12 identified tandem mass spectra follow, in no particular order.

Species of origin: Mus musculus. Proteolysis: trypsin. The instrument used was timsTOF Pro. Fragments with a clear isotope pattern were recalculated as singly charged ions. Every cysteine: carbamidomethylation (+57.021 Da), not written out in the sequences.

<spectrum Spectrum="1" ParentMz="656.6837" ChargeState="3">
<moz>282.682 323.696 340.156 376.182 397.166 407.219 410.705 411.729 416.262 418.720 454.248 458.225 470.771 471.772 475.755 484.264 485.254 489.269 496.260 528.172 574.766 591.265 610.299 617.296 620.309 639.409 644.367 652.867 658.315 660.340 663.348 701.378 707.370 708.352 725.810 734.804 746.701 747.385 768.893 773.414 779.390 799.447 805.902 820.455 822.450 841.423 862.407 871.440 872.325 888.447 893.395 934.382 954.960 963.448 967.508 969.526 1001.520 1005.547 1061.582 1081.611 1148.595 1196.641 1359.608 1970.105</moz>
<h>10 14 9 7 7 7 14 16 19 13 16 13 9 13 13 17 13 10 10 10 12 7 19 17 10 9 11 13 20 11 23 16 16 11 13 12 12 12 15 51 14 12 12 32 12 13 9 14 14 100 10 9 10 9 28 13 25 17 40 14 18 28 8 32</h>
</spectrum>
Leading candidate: KHAPCILFIDEIDAIGR - high
Explained intensity: 33%
Peak identities: {"416.262": "y4+", "644.367": "y6+", "773.414": "y7+", "888.447": "y8+", "1001.520": "y9+", "1148.595": "y10+", "707.370": "b6+", "820.455": "b7+", "967.508": "b8+", "484.264": "b8++", "475.755": "b8-NH3++", "489.269": "int LFID"}

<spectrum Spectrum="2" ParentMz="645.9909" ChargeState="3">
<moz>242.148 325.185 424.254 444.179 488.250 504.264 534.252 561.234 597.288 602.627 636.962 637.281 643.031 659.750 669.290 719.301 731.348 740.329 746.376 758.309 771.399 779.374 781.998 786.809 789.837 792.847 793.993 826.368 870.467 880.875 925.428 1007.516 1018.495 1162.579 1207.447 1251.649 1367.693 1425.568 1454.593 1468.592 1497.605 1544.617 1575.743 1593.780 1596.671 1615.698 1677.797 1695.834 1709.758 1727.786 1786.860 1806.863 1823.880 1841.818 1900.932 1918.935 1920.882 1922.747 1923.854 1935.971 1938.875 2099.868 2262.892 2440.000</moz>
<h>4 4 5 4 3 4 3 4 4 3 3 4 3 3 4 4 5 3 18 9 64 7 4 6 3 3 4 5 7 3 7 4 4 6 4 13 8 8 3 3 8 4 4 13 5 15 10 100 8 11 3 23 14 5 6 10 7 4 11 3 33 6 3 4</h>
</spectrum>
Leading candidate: IQTNNNPFHVPIEEQR - high
Explained intensity: 23%
Peak identities: {"771.399": "y6+", "870.467": "y7+", "1007.516": "y8+", "504.264": "y8++", "1251.649": "y10+", "1593.780": "y13+", "242.148": "b2+", "1575.743": "y13-H2O+", "1677.797": "y14-NH3+", "325.185": "b3-H2O+", "1935.971": "precursor+", "597.288": "int PIEEQ"}

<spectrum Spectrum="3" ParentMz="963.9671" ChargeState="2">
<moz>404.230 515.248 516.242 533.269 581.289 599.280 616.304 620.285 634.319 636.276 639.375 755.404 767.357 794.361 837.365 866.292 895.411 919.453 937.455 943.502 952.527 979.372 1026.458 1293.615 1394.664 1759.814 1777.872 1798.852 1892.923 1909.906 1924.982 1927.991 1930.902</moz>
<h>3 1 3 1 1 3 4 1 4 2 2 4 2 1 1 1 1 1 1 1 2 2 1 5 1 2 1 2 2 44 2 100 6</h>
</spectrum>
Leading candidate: QKFETPGIMQFTNEEK - high
Explained intensity: 14%
Peak identities: {"620.285": "y5+", "767.357": "y6+", "895.411": "y7+", "1026.458": "y8+", "1293.615": "y11+", "1394.664": "y12+", "1798.852": "y15+", "404.230": "b3+", "533.269": "b4+", "634.319": "b5+", "516.242": "b4-NH3+", "616.304": "b5-H2O+"}

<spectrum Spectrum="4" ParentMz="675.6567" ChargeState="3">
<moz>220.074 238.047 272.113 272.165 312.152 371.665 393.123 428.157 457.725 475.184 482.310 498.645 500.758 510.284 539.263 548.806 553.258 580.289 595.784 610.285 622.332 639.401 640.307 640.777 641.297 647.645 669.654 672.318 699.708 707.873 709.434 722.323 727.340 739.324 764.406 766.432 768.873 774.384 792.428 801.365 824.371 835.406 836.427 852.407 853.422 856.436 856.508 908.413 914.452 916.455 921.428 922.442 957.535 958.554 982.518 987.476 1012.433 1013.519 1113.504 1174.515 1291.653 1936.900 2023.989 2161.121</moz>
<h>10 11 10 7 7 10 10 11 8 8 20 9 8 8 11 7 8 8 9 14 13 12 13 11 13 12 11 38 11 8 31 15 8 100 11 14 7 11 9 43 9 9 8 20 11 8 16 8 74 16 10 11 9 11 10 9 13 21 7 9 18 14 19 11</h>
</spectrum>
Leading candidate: HITEEELCVLESCLHR - high
Explained intensity: 37%
Peak identities: {"672.318": "y5+", "801.365": "y6+", "914.452": "y7+", "457.725": "y7++", "1013.519": "y8+", "610.285": "b5+", "739.324": "b6+", "852.407": "b7+", "1012.433": "b8+", "669.654": "precursor-H2O+++"}

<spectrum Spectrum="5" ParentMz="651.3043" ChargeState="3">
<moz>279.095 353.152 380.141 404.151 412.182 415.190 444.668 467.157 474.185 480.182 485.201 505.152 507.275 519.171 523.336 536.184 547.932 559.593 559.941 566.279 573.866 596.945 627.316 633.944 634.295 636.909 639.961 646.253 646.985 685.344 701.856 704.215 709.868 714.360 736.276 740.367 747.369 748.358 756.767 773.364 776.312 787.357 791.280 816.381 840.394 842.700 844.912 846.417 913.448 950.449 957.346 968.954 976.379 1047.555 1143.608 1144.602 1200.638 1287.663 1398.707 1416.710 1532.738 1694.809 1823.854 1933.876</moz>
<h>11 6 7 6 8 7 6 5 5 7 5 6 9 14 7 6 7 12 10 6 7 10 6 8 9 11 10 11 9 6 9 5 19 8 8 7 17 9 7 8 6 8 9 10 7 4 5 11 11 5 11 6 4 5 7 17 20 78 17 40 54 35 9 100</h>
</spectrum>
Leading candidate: QEYDESGPSIVHRKCF - high
Explained intensity: 31%
Peak identities: {"747.369": "y5+", "1143.608": "y9+", "1200.638": "y10+", "1287.663": "y11+", "1416.710": "y12+", "1694.809": "y14+", "1823.854": "y15+", "1398.707": "y12-H2O+", "404.151": "b3-NH3+", "519.171": "b4-NH3+", "791.280": "b7-H2O+"}

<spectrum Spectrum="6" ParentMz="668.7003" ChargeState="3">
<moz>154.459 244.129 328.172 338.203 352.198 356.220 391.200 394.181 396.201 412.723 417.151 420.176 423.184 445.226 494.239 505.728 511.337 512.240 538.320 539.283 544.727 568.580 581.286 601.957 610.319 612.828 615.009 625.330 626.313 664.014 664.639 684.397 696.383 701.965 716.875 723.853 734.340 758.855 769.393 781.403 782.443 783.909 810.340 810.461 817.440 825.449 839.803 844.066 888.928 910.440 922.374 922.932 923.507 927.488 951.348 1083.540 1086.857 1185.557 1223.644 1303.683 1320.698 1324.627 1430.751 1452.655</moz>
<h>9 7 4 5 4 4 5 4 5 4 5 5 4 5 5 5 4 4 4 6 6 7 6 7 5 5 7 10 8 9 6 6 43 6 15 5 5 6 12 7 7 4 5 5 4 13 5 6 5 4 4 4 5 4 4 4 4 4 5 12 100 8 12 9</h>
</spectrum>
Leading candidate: ELLLSQPGTAANIPSHVTR - high
Explained intensity: 39%
Peak identities: {"696.383": "y6+", "923.507": "y8+", "1223.644": "y12+", "1320.698": "y13+", "356.220": "b3+", "684.397": "b6+", "1303.683": "y13-NH3+", "1430.751": "y14-H2O+", "338.203": "b3-H2O+", "538.320": "b5-H2O+", "244.129": "int TAA"}

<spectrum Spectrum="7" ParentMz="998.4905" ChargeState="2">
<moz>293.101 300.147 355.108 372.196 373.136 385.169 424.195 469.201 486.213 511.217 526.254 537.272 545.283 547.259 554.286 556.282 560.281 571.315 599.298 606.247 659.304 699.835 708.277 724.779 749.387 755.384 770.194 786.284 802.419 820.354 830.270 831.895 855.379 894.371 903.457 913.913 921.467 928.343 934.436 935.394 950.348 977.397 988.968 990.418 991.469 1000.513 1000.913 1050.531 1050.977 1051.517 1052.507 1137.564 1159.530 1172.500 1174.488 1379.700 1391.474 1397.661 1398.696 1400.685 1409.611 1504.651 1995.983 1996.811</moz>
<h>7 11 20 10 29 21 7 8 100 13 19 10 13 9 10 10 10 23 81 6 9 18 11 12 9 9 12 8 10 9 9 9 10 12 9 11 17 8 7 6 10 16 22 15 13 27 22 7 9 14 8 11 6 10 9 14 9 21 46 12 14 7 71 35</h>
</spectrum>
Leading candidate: EENLIPYSPDVQVHAER - high
Explained intensity: 26%
Peak identities: {"1050.531": "y9+", "1137.564": "y10+", "1397.661": "y12+", "373.136": "b3+", "486.213": "b4+", "599.298": "b5+", "560.281": "y10-H2O++", "469.201": "b4-NH3+", "659.304": "int PYSPDV"}

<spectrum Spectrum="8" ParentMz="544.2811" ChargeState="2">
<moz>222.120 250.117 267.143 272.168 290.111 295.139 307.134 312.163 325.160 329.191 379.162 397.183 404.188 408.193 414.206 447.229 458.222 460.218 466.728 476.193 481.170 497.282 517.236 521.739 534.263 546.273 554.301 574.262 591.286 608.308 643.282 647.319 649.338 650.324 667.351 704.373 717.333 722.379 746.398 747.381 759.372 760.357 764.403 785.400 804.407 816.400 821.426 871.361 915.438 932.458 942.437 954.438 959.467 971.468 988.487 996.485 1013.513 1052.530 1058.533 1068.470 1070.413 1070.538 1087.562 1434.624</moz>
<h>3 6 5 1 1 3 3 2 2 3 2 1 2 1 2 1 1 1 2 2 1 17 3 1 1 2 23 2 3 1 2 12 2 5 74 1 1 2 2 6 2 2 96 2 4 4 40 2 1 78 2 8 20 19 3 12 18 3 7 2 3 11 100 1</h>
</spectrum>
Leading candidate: GPPGPQGAPGPR - high
Explained intensity: 27%
Peak identities: {"272.168": "y2+", "329.191": "y3+", "497.282": "y5+", "554.301": "y6+", "534.263": "b6+", "591.286": "b7+", "759.372": "b9+", "816.400": "b10+", "312.163": "y3-NH3+", "1013.513": "y11-NH3+", "517.236": "b6-NH3+", "574.262": "b7-NH3+", "1087.562": "precursor+"}

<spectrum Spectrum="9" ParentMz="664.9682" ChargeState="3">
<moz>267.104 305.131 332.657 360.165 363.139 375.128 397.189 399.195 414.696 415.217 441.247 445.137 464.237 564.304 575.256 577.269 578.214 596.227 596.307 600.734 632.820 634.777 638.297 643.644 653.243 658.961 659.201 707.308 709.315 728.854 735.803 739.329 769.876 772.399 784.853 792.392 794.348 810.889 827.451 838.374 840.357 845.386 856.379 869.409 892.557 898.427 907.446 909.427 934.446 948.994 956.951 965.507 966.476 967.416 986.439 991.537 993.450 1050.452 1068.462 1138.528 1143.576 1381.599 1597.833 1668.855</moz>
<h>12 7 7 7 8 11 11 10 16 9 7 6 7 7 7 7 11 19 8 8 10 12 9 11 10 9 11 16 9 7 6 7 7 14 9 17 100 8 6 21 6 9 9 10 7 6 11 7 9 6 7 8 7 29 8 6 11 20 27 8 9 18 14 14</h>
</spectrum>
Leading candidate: EEAEHLFETLSDQMWK - high
Explained intensity: 37%
Peak identities: {"464.237": "y3+", "707.308": "y5+", "794.348": "y6+", "907.446": "y7+", "596.227": "b5+", "709.315": "b6+", "856.379": "b7+", "575.256": "y4-NH3+", "578.214": "b5-H2O+", "838.374": "b7-H2O+", "967.416": "b8-H2O+", "1068.462": "b9-H2O+", "658.961": "precursor-H2O+++"}

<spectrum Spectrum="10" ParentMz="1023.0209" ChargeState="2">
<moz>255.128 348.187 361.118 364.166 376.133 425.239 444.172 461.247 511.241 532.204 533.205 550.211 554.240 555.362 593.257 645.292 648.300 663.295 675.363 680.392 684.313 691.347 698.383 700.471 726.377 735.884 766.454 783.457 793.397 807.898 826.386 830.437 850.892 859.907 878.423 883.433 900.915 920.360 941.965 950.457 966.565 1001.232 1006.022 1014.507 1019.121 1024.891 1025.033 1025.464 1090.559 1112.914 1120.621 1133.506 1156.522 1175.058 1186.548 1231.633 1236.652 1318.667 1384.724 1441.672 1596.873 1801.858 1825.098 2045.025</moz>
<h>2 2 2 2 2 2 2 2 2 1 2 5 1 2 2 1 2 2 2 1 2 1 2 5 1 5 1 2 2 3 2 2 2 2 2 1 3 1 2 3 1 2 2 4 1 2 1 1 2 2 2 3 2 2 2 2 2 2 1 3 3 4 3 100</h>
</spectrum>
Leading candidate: DAFDTLFDHAPDKLNVVK - high
Explained intensity: 56%
Peak identities: {"700.471": "y6+", "1596.873": "y14+", "550.211": "b5+", "663.295": "b6+", "1133.506": "b10+", "850.892": "b15++", "966.565": "y9-NH3+", "532.204": "b5-H2O+", "645.292": "b6-H2O+", "1014.507": "precursor-NH3++", "2045.025": "precursor+"}

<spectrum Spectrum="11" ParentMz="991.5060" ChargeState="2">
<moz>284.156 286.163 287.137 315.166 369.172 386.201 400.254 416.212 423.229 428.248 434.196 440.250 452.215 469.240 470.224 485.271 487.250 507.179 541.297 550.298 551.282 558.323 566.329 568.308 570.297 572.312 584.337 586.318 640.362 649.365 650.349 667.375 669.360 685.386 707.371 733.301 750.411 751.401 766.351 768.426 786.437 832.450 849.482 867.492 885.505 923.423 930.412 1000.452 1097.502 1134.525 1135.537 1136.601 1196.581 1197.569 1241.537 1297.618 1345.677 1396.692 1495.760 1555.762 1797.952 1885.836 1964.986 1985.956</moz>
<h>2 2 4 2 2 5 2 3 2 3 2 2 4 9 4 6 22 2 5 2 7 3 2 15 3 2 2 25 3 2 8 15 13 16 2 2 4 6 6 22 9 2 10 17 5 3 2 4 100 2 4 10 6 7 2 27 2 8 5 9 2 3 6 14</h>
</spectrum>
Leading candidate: TVTNAVVTVPAYFNDSQR - high
Explained intensity: 67%
Peak identities: {"766.351": "y6+", "1000.452": "y8+", "1097.502": "y9+", "1196.581": "y10+", "1297.618": "y11+", "1396.692": "y12+", "1495.760": "y13+", "416.212": "b4+", "487.250": "b5+", "586.318": "b6+", "685.386": "b7+", "786.437": "b8+", "885.505": "b9+", "284.156": "b3-H2O+", "469.240": "b5-H2O+", "470.224": "b5-NH3+", "568.308": "b6-H2O+", "667.375": "b7-H2O+", "768.426": "b8-H2O+", "867.492": "b9-H2O+", "558.323": "a6+", "287.137": "int TNA", "315.166": "int VTN", "386.201": "int VTNA"}

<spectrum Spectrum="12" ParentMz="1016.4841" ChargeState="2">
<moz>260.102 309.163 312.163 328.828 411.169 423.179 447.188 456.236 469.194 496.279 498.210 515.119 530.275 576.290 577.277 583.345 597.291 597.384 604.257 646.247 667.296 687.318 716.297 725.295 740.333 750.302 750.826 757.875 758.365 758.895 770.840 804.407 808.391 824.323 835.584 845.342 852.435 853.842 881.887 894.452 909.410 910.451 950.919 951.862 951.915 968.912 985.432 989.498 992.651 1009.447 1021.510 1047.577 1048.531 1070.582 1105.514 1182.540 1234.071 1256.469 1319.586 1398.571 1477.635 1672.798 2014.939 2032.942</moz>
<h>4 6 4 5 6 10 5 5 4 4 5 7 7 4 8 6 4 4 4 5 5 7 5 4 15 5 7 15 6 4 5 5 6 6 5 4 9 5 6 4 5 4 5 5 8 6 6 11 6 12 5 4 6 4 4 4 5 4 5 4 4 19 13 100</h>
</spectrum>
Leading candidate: MDISAPDVDVHGPDWHLK - high
Explained intensity: 13%
Peak identities: {"583.345": "y4+", "852.435": "y7+", "989.498": "y8+", "757.875": "y13++", "1672.798": "y15+", "447.188": "b4+"}